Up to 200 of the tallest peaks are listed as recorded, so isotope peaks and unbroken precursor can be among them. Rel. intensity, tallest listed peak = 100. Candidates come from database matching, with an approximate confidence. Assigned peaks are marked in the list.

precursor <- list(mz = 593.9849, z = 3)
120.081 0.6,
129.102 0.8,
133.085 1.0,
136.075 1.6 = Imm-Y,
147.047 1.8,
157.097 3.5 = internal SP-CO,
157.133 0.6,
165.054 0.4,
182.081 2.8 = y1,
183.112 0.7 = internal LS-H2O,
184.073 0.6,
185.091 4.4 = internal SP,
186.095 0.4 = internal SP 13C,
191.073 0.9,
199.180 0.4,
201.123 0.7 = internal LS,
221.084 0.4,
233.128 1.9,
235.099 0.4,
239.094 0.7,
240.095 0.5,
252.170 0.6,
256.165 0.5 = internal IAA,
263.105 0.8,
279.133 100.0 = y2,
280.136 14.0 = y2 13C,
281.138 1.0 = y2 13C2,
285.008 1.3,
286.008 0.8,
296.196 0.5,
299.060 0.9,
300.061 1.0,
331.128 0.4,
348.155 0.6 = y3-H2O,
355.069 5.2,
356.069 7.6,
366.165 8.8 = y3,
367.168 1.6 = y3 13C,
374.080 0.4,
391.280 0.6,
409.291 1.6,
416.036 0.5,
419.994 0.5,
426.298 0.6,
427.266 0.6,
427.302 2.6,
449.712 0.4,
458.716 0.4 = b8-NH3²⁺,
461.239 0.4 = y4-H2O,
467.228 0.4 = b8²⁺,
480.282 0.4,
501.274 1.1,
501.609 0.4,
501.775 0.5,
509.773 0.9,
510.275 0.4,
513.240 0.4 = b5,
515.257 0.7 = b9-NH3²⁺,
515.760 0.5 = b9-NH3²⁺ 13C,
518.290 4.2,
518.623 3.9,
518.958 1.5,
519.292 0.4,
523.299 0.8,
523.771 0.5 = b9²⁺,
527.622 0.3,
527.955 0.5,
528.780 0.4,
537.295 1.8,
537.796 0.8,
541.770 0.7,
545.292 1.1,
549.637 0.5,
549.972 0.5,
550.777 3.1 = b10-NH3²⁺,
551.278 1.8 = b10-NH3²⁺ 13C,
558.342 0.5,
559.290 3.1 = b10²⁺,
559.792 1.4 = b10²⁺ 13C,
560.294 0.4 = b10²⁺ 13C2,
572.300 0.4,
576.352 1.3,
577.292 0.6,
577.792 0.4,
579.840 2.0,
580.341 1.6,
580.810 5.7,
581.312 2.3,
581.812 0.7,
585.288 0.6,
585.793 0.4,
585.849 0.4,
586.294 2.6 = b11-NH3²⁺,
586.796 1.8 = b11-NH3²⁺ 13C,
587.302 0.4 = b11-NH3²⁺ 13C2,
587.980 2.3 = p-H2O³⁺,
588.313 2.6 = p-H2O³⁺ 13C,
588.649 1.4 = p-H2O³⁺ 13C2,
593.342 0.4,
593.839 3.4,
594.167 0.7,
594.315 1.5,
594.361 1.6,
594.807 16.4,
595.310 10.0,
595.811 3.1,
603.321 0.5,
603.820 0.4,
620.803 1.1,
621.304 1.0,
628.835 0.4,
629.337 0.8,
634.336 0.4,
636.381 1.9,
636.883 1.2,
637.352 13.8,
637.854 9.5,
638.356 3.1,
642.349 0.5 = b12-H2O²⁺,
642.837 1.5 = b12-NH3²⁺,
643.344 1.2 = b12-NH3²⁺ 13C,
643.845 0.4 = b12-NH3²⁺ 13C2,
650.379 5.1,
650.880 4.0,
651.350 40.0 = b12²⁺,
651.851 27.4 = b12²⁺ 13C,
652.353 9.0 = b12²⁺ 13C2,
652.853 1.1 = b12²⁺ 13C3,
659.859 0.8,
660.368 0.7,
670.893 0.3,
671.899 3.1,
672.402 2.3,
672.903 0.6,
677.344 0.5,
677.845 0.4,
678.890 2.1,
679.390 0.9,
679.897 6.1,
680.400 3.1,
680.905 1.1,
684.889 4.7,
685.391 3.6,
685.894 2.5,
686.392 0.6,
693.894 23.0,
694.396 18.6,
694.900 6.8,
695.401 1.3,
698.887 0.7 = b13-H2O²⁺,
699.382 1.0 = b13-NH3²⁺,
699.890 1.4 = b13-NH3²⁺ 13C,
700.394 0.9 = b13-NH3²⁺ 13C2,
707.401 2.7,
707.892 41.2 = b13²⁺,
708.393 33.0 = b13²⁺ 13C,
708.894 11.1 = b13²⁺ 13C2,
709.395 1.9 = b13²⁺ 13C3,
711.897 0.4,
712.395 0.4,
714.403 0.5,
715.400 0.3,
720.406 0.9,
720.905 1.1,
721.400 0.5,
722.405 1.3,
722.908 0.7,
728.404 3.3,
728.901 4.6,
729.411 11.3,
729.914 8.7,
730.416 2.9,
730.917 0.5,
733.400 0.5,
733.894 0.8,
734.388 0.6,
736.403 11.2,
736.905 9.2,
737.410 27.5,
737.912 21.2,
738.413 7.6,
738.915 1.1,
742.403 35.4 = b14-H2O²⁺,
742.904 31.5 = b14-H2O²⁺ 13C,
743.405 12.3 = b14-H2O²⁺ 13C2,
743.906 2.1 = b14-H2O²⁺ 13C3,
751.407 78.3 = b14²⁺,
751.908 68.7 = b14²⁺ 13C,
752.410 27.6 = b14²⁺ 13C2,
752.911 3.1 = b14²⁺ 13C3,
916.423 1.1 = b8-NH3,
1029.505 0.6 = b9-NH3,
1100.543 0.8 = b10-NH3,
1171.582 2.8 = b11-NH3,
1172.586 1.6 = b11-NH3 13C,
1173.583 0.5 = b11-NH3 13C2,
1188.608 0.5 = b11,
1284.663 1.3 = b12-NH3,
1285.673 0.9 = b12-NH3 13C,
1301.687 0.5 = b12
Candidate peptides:
  DSGPRRYTIAALLSPY, 90%
PTMs: none; Molecular formula: C80H126N22O24; Calculated monoisotopic mass: 1778.9315 Da; Mass error: +0.8 ppm; Matched intensity: 63%; Bond coverage: 9 of 15; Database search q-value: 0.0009; Source protein: Transthyretin (TTR, P02766); Residues: 119-134; Species: Homo sapiens; Neutral mass: 1778.933 Da; Residues whose order the peaks leave open: D1-R5, R6-T8

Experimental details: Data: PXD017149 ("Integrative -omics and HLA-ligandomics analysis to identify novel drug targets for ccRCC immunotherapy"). Species of origin: Homo sapiens. Conditions of this sample: material: tumor tissue; clinical group: clear cell renal cell carcinoma; extract: HLA class II peptides (Tü39 and L243 immunoprecipitation). The spectra come from peptides that were not subjected to protease digestion. Spectra were acquired by HCD fragmentation; the instrument was LTQ Orbitrap.